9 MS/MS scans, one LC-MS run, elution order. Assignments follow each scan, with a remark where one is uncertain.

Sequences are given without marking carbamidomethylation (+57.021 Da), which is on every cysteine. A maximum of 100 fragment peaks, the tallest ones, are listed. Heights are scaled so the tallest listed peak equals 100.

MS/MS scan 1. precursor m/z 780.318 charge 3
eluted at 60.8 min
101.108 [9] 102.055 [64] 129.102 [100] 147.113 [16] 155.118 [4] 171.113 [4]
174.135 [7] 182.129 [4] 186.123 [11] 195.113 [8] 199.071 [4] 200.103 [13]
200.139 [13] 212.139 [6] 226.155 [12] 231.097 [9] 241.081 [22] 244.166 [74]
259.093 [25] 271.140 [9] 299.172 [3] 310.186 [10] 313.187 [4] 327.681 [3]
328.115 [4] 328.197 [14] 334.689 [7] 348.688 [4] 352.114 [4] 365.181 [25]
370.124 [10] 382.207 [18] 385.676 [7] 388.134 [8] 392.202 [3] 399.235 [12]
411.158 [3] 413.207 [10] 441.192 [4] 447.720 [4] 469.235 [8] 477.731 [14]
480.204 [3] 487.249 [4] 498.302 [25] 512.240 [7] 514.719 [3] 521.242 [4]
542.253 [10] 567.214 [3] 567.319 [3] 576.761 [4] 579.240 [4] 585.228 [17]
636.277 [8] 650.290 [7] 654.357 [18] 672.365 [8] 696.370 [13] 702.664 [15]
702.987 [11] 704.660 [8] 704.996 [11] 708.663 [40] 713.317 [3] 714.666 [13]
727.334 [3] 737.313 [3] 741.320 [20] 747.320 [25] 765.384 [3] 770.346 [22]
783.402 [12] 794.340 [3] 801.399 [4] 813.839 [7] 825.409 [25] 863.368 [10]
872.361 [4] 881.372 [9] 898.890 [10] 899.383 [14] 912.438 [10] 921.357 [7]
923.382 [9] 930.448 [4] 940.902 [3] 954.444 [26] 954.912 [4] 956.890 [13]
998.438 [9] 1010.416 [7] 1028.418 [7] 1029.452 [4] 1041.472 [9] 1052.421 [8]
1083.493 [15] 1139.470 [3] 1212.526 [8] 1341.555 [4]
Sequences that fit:
1) KAQAVS[Phospho]EEEEEEEGKSSS[Phospho]PK with an M+1 precursor, probability 95%
Peak annotations: 147.11 -> y(1), 244.17 -> y(2), 411.16 -> y(3), 585.23 -> y(5), 713.32 -> y(6), 770.35 -> y(7), 385.68 -> y(7)^2, 899.38 -> y(8), 1028.42 -> y(9), 514.72 -> y(9)^2, 579.24 -> y(10)^2, 200.14 -> b(2), 328.20 -> b(3), 399.24 -> b(4), 498.30 -> b(5), 794.34 -> b(7), 923.38 -> b(8), 1052.42 -> b(9), 129.10 -> y(1)-18, 226.16 -> y(2)-18, 313.19 -> y(3)-98, 487.25 -> y(5)-98, 567.21 -> y(5)-18, 672.37 -> y(7)-98, 801.40 -> y(8)-98, 881.37 -> y(8)-18, 441.19 -> y(8)-18^2, 930.45 -> y(9)-98, 1010.42 -> y(9)-18, 1139.47 -> y(10)-18, 921.36 -> y(16)-98^2, 956.89 -> y(17)-98^2, 182.13 -> b(2)-18, 310.19 -> b(3)-18, 382.21 -> b(4)-17, 567.32 -> b(6)-98, 696.37 -> b(7)-98, 348.69 -> b(7)-98^2, 825.41 -> b(8)-98, 413.21 -> b(8)-98^2, 954.44 -> b(9)-98, 477.73 -> b(9)-98^2, 1083.49 -> b(10)-98, 542.25 -> b(10)-98^2, 1212.53 -> b(11)-98, 101.11 -> a(1), 747.32 -> prec-98^3, 171.11 -> internal AV, 186.12 -> internal GK, 200.10 -> internal AQ, 231.10 -> internal EE-28, 241.08 -> internal EE-18, 259.09 -> internal EE, 271.14 -> internal AQA, 299.17 -> internal QAV, 370.12 -> internal EEE-18, 388.13 -> internal EEE, 102.06 -> Imm-E

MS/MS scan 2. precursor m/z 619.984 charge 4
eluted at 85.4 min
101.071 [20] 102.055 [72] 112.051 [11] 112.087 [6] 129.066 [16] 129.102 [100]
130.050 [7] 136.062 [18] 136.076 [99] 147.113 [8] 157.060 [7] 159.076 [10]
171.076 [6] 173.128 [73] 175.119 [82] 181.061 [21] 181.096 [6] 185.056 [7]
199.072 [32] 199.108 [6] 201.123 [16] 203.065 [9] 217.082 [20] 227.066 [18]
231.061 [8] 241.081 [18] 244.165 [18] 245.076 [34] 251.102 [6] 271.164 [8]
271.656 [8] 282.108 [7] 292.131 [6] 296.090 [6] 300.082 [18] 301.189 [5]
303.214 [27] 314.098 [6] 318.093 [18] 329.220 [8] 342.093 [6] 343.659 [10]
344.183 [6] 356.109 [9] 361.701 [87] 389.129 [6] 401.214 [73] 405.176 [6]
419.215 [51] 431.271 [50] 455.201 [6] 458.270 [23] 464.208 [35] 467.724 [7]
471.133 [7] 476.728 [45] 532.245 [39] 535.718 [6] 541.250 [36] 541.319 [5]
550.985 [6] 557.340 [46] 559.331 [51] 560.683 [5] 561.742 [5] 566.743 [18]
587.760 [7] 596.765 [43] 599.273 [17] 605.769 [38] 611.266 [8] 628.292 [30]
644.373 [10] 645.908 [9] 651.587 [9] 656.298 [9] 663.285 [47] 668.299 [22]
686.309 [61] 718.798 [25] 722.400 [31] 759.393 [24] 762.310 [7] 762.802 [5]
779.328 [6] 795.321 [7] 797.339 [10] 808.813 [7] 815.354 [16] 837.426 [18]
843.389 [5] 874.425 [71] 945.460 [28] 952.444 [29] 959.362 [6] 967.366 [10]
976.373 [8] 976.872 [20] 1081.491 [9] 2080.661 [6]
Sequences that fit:
1) KSLDS[Phospho]DES[Phospho]EDEEDDYQQKR with an M+1 precursor, probability 90%
2) KS[Phospho]LDSDES[Phospho]EDEEDDYQQKR with an M+1 precursor, probability 10%
Peak annotations (first sequence): 175.12 -> y(1), 303.21 -> y(2), 431.27 -> y(3), 559.33 -> y(4), 722.40 -> y(5), 361.70 -> y(5)^2, 837.43 -> y(6), 419.22 -> y(6)^2, 952.44 -> y(7), 476.73 -> y(7)^2, 1081.49 -> y(8), 541.25 -> y(8)^2, 605.77 -> y(9)^2, 663.29 -> y(10)^2, 329.22 -> b(3), 541.32 -> y(4)-18, 271.66 -> y(4)-17^2, 467.72 -> y(7)-18^2, 532.25 -> y(8)-18^2, 596.77 -> y(9)-18^2, 718.80 -> y(11)-18^2, 762.31 -> y(12)-98^2, 199.11 -> b(2)-17, 628.29 -> b(6)-98, 173.13 -> internal SL-28, 201.12 -> internal SL, 203.07 -> internal DD-28, 217.08 -> internal DE-28, 227.07 -> internal DE-18, 231.06 -> internal DD, 245.08 -> internal DE, 292.13 -> internal YQ, 101.07 -> Imm-Q, 102.06 -> Imm-E, 112.09 -> Imm-R-17, 136.08 -> Imm-Y

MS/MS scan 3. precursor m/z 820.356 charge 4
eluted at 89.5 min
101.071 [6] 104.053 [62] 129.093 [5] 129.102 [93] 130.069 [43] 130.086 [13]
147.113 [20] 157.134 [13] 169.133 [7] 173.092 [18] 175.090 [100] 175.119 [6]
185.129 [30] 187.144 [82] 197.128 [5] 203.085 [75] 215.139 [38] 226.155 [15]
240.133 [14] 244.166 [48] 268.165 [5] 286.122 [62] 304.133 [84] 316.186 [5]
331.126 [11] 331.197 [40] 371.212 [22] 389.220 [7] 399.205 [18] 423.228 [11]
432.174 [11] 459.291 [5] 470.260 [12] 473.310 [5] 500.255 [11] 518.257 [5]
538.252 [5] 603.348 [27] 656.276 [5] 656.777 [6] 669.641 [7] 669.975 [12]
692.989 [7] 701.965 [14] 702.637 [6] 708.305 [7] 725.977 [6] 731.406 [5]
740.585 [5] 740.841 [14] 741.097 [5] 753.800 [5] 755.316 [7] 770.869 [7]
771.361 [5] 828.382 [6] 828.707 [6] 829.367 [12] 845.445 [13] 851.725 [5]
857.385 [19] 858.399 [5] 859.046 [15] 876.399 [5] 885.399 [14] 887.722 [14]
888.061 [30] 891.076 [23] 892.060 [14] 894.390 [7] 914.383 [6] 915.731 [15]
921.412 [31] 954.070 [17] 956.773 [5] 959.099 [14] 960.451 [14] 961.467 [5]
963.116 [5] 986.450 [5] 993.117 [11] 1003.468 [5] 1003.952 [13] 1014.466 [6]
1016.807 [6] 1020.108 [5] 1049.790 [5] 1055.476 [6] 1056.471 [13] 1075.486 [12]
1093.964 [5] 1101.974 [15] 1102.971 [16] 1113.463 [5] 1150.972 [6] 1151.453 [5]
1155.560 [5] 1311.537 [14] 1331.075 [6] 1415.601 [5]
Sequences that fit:
1) MATLTSGGEKPNKDLES[Phospho]CSDDDNQGSKSPK with an M+2 precursor, probability 45%
2) MATLTSGGEKPNKDLESCS[Phospho]DDDNQGSKSPK with an M+2 precursor, probability 40%
Peak annotations (first sequence): 147.11 -> y(1), 244.17 -> y(2), 331.20 -> y(3), 459.29 -> y(4), 603.35 -> y(6), 731.41 -> y(7), 845.45 -> y(8), 423.23 -> y(8)^2, 538.25 -> y(10)^2, 1150.97 -> y(20)^2, 954.07 -> y(26)^3, 203.09 -> b(2), 304.13 -> b(3), 518.26 -> b(5), 129.10 -> y(1)-18, 130.09 -> y(1)-17, 226.16 -> y(2)-18, 1101.97 -> y(20)-98^2, 1331.08 -> y(25)-98^2, 286.12 -> b(3)-18, 399.21 -> b(4)-18, 500.26 -> b(5)-18, 175.09 -> a(2), 173.09 -> internal AT, 187.14 -> internal TL-28, 197.13 -> internal TL-18, 215.14 -> internal TL, 316.19 -> internal TLT, 331.13 -> internal SGGE, 101.07 -> Imm-Q, 104.05 -> Imm-M

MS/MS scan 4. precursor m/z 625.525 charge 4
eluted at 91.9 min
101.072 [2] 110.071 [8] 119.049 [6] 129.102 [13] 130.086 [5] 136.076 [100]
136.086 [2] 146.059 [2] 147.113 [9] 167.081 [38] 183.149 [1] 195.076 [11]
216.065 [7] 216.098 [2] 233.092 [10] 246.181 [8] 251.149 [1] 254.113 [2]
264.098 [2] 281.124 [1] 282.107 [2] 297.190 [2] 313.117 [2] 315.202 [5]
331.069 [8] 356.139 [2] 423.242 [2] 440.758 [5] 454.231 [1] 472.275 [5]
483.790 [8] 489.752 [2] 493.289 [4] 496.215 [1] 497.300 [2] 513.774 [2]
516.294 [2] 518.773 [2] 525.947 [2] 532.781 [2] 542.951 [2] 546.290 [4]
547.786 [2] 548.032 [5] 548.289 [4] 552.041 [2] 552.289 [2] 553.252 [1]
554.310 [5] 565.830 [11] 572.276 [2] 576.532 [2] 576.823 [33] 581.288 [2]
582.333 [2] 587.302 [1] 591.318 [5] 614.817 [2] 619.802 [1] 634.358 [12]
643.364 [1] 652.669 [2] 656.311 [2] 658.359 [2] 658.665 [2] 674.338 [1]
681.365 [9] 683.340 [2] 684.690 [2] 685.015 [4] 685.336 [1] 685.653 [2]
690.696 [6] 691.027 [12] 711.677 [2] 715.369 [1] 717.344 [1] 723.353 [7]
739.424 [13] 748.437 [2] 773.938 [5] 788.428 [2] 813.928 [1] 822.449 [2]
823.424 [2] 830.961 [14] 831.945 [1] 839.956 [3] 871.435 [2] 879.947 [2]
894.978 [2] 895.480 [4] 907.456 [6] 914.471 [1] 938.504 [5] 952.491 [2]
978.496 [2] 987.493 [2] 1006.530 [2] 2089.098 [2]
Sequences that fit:
1) YS[Phospho]PSQNS[Phospho]PIHHIPSRRS[Phospho]PAK, probability 65%
2) YS[Phospho]PSQNS[Phospho]PIHHIPS[Phospho]RRSPAK, probability 15%
3) YS[Phospho]PS[Phospho]QNSPIHHIPSRRS[Phospho]PAK, probability 15%
Peak annotations (first sequence): 147.11 -> y(1), 315.20 -> y(3), 978.50 -> y(8), 489.75 -> y(8)^2, 546.29 -> y(9)^2, 614.82 -> y(10)^2, 683.34 -> y(11)^2, 788.43 -> y(13)^2, 525.95 -> y(13)^3, 331.07 -> b(2), 129.10 -> y(1)-18, 130.09 -> y(1)-17, 297.19 -> y(3)-18, 440.76 -> y(8)-98^2, 497.30 -> y(9)-98^2, 565.83 -> y(10)-98^2, 634.36 -> y(11)-98^2, 674.34 -> y(11)-18^2, 739.42 -> y(13)-98^2, 879.95 -> y(15)-98^2, 987.49 -> y(17)-98^2, 233.09 -> b(2)-98, 101.07 -> Imm-Q, 110.07 -> Imm-H, 136.08 -> Imm-Y

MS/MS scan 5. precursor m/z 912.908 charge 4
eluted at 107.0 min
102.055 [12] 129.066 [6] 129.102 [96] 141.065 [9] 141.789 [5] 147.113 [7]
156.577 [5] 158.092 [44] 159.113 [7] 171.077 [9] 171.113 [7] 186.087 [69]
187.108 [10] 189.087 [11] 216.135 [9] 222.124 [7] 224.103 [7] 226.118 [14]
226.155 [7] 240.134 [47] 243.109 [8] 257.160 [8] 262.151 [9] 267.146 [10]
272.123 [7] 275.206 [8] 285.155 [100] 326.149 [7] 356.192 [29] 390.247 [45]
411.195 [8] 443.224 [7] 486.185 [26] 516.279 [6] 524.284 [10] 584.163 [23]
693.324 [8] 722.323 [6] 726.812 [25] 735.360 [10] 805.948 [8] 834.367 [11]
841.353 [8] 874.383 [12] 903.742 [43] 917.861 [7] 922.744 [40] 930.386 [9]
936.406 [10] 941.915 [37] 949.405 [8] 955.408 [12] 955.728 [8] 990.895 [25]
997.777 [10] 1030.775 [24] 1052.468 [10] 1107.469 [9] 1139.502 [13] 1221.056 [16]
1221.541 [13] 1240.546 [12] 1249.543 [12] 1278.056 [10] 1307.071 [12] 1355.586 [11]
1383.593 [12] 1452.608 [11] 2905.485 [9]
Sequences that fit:
1) NAVASVQNGPGGGPSSSSIGSASKS[Phospho]DESSTEETDKSR with an M+1 precursor, probability 95%
Peak annotations: 262.15 -> y(2), 390.25 -> y(3), 735.36 -> y(6), 1052.47 -> y(9), 1139.50 -> y(10), 1383.59 -> y(12), 990.90 -> y(18)^2, 1355.59 -> y(27)^2, 936.41 -> y(28)^3, 955.41 -> y(29)^3, 186.09 -> b(2), 285.16 -> b(3), 356.19 -> b(4), 443.22 -> b(5), 1452.61 -> y(13)-98, 726.81 -> y(13)-98^2, 834.37 -> y(15)-98^2, 941.92 -> y(18)-98^2, 1221.06 -> y(24)-98^2, 1249.54 -> y(25)-98^2, 1278.06 -> y(26)-98^2, 267.15 -> b(3)-18, 524.28 -> b(6)-18, 158.09 -> a(2), 257.16 -> a(3), 159.11 -> internal SV-28, 171.08 -> internal ST-18, 171.11 -> internal AV, 187.11 -> internal SV, 189.09 -> internal ST, 216.14 -> internal SK, 243.11 -> internal QN, 272.12 -> internal PSS, 102.06 -> Imm-E

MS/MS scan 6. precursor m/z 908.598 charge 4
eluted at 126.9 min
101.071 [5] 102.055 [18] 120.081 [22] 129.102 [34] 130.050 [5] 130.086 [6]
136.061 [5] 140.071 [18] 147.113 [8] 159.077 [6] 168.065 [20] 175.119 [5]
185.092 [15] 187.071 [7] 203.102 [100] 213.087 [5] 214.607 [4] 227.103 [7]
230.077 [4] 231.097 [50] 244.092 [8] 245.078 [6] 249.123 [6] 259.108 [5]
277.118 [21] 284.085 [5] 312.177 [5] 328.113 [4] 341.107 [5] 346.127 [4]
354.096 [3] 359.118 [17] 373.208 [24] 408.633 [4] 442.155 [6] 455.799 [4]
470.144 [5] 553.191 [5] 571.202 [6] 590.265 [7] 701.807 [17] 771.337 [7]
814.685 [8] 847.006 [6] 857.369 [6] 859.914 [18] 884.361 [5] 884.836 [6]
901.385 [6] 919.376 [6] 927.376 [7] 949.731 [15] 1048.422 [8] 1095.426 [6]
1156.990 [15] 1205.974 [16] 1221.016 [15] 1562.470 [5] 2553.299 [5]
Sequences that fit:
1) TEDGGEFEEGASENNAKES[Phospho]S[Phospho]PEKEAEEGCPEK with an M+1 precursor, probability 40%
2) TEDGGEFEEGAS[Phospho]ENNAKESS[Phospho]PEKEAEEGCPEK with an M+1 precursor, probability 35%
3) TEDGGEFEEGAS[Phospho]ENNAKES[Phospho]SPEKEAEEGCPEK with an M+1 precursor, probability 10%
Peak annotations (first sequence): 147.11 -> y(1), 373.21 -> y(3), 590.27 -> y(5), 919.38 -> y(8), 1048.42 -> y(9), 701.81 -> y(12)^2, 231.10 -> b(2), 346.13 -> b(3), 129.10 -> y(1)-18, 130.09 -> y(1)-17, 901.39 -> y(8)-18, 1205.97 -> y(21)-98^2, 213.09 -> b(2)-18, 328.11 -> b(3)-18, 442.16 -> b(5)-18, 571.20 -> b(6)-18, 203.10 -> a(2), 159.08 -> internal AS, 187.07 -> internal GE, 227.10 -> internal PE, 230.08 -> internal DGG, 244.09 -> internal EN, 245.08 -> internal ED, 249.12 -> internal EF-28, 259.11 -> internal EF-18, 277.12 -> internal EF, 359.12 -> internal EDGG, 102.06 -> Imm-E, 120.08 -> Imm-F

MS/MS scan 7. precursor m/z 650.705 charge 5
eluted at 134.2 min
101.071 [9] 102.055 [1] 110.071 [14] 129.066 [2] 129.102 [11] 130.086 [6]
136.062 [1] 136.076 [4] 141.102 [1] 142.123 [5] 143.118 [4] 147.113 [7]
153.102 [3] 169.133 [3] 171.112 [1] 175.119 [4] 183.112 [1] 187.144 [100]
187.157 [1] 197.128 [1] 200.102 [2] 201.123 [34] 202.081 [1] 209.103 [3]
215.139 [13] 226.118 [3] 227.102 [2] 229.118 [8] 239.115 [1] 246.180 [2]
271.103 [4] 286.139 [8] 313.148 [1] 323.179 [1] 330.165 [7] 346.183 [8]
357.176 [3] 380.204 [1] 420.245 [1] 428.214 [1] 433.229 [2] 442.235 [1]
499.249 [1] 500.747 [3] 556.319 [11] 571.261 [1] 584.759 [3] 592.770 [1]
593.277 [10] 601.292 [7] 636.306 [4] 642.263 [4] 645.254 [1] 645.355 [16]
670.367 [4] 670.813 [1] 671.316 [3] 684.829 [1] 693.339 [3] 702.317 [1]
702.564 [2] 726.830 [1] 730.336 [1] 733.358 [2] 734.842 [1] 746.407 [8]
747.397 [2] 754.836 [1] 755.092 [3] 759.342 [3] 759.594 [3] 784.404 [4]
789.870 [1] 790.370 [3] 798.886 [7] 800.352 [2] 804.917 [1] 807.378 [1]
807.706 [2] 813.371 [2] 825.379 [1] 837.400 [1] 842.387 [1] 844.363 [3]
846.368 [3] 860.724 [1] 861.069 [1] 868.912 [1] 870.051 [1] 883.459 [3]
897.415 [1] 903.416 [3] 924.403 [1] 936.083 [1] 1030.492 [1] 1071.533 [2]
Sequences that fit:
1) TIDLGAAAHYTGDKAS[Phospho]PDQNASTHTPQSSVK with an M+1 precursor, probability 80%
2) anything else, probability 20%
Peak annotations: 147.11 -> y(1), 246.18 -> y(2), 420.25 -> y(4), 645.36 -> y(6), 323.18 -> y(6)^2, 746.41 -> y(7), 883.46 -> y(8), 442.24 -> y(8)^2, 1071.53 -> y(10), 798.89 -> y(15)^2, 800.35 -> y(22)^3, 936.08 -> y(27)^3, 215.14 -> b(2), 330.17 -> b(3), 129.10 -> y(1)-18, 130.09 -> y(1)-17, 433.23 -> y(8)-18^2, 789.87 -> y(15)-18^2, 790.37 -> y(15)-17^2, 868.91 -> y(17)-98^2, 197.13 -> b(2)-18, 924.40 -> b(18)-17^2, 187.14 -> a(2), 129.07 -> internal GA, 143.12 -> internal LG-28, 171.11 -> internal LG, 200.10 -> internal GAA, 201.12 -> internal ID-28, 209.10 -> internal AH, 226.12 -> internal PQ, 229.12 -> internal ID, 239.12 -> internal TH, 286.14 -> internal DLG, 313.15 -> internal PQS, 357.18 -> internal DLGA, 499.25 -> internal PQSSV, 101.07 -> Imm-Q, 110.07 -> Imm-H, 136.08 -> Imm-Y

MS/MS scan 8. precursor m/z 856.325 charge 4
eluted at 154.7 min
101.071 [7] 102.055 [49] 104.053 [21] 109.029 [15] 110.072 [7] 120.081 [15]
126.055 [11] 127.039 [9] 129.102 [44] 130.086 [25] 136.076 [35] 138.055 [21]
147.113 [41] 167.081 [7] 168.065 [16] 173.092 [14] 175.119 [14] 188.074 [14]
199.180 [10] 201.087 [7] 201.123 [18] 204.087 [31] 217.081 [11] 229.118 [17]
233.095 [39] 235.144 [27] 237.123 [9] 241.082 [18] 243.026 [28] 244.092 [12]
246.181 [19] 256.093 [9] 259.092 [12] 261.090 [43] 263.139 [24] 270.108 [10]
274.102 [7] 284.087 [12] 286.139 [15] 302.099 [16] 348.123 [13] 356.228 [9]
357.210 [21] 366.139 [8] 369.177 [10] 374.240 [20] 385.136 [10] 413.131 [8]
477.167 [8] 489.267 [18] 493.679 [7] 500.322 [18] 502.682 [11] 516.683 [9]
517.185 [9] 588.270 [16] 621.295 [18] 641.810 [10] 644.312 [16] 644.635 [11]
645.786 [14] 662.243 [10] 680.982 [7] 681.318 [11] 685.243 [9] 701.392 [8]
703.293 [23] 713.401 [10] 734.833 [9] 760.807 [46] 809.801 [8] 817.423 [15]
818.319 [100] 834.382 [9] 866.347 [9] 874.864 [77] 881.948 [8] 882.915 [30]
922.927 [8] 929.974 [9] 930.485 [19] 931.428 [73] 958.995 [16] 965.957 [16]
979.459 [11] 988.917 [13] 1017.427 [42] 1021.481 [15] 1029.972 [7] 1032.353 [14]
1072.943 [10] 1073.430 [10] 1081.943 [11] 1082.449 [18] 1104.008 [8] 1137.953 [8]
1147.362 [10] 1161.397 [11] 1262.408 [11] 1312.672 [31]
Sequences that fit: no reliable match

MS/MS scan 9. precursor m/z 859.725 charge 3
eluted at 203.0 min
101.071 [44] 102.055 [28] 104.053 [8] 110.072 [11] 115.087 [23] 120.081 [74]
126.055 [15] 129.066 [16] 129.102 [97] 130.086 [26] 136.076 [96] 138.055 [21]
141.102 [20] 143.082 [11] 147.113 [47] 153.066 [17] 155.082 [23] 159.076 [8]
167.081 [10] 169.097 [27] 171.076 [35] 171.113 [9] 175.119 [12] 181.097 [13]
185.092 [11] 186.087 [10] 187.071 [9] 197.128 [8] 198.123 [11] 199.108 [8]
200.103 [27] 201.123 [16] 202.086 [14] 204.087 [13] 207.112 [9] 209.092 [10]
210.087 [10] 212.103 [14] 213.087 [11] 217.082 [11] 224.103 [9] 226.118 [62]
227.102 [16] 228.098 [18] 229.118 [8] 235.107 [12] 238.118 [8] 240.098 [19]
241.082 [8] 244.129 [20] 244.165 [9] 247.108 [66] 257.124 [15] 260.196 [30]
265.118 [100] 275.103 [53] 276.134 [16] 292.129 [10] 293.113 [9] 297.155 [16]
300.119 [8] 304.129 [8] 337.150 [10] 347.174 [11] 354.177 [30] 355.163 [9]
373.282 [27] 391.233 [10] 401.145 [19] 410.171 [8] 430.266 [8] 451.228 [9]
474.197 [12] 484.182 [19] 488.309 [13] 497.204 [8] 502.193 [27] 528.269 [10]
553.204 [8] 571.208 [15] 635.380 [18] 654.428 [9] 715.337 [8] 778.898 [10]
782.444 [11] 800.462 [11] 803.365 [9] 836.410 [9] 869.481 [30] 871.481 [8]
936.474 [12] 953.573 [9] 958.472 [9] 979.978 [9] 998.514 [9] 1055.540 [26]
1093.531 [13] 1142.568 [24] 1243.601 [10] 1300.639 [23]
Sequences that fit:
1) EYGS[Phospho]TSSIDKQGTSGESFFDLLK with an M+1 precursor, probability 45%
2) EYGST[Phospho]SSIDKQGTSGESFFDLLK with an M+1 precursor, probability 40%
3) EYGSTS[Phospho]SIDKQGTSGESFFDLLK with an M+1 precursor, probability 10%
Peak annotations (first sequence): 147.11 -> y(1), 260.20 -> y(2), 373.28 -> y(3), 488.31 -> y(4), 635.38 -> y(5), 782.44 -> y(6), 869.48 -> y(7), 998.51 -> y(8), 1055.54 -> y(9), 528.27 -> y(9)^2, 1142.57 -> y(10), 1243.60 -> y(11), 1300.64 -> y(12), 778.90 -> y(14)^2, 836.41 -> y(15)^2, 936.47 -> y(17)^2, 979.98 -> y(18)^2, 293.11 -> b(2), 129.10 -> y(1)-18, 130.09 -> y(1)-17, 1093.53 -> y(21)-98^2, 275.10 -> b(2)-18, 102.06 -> a(1), 265.12 -> a(2), 410.17 -> internal FFD, 497.20 -> internal SFFD, 101.07 -> Imm-Q, 120.08 -> Imm-F, 136.08 -> Imm-Y

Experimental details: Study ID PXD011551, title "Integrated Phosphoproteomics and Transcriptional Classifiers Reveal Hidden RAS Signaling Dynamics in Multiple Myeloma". This one is from Homo sapiens. Phosphoproteomics of human multiple myeloma cell lines to study RAS-related signaling. Here two lines, MM.1S and AMO-1, are profiled in three biological replicates each, label-free. Conditions of this sample: health: multiple myeloma; strain: AMO-1; extract: phosphopeptide enrichment (Fe3+-IMAC). The protein sample was treated with trypsin for digestion. Mass spectrometer: Q Exactive Plus. Fragmentation method: HCD.